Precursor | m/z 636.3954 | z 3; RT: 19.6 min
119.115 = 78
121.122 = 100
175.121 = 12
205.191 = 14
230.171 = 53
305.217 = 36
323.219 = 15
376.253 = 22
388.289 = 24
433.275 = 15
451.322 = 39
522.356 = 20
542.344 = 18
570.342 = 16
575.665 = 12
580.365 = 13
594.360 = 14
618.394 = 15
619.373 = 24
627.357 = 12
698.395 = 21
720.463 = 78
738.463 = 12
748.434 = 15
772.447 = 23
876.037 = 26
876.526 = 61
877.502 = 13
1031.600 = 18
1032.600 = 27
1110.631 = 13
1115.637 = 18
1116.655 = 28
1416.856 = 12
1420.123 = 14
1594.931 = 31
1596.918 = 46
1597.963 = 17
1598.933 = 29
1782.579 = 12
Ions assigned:
| m/z | ion |
|---|---|
| 305.217 | tag ion |
| 376.253 | b1+ |
| 433.275 | b2+ |
| 451.322 | y1+ |
| 522.356 | y2+ |
| 542.344 | a3+ |
| 570.342 | b3+ |
| 594.360 | b7++ |
| 618.394 | int GAGK[TMTpro] |
| 627.357 | b4+ |
| 698.395 | b5+ |
| 720.463 | y4+ |
Match: [TMTpro]-AGHGAGK[TMTpro]PTAK[TMTpro]
ID confidence: 0.99
Modifications: a TMTpro tag on the N-terminus, a TMTpro tag on K7 and a TMTpro tag on K11 | Precursor mass error: +3.9 ppm | Organism: Mus musculus

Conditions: The sample comes from Mus musculus. Peptides were produced with trypsin as the protease. MS used: Orbitrap Fusion Lumos.